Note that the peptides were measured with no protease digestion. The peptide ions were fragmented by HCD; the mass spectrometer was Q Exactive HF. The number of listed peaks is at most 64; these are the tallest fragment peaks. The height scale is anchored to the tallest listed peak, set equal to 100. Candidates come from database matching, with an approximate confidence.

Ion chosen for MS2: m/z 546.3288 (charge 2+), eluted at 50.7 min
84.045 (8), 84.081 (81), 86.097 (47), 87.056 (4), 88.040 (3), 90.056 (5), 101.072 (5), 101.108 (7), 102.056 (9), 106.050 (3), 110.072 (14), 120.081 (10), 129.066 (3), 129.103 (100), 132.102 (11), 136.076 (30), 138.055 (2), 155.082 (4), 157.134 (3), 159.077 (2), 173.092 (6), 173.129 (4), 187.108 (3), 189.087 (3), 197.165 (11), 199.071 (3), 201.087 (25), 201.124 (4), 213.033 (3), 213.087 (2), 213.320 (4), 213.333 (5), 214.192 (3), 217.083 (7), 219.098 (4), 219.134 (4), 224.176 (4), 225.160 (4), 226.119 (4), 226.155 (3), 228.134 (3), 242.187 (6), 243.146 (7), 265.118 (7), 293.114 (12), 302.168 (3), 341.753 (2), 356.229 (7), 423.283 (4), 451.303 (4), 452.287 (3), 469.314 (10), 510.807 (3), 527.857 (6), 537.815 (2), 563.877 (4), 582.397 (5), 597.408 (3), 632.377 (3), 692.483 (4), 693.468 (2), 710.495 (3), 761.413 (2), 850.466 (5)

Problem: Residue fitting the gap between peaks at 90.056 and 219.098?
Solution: A residue mass of 129.043, that of glutamate (E), matches the observed gap of 129.042.

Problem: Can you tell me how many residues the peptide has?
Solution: It contains 9 residues.

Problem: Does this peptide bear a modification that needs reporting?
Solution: No, there is none to report.

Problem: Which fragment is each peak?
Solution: 84.045 = imm. E-H2O, 84.081 = imm. K-NH3, 86.097 = imm. L/I, 87.056 = imm. N, 90.056 = y1, 101.108 = a1, 102.056 = imm. E, 136.076 = imm. Y, 201.087 = y2-H2O, 214.192 = a2, 219.098 = y2, 224.176 = b2-H2O, 225.160 = b2-NH3, 226.155 = b4-H2O++, 242.187 = b2, 356.229 = internal LNK, 451.303 = b4-H2O, 452.287 = b4-NH3, 469.314 = b4, 537.815 = precursor-NH3++, 597.408 = b5, 692.483 = b6-H2O, 693.468 = b6-NH3, 710.495 = b6, 850.466 = y7

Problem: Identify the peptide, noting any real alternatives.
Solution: KLLNKIYEA (prob. 0.99)

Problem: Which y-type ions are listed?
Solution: y1, y2 and y7.

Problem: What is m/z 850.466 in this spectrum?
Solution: Ion: y7. m/z: 850.466. Corresponds to the last 7 residues (LNKIYEA), charge 1+.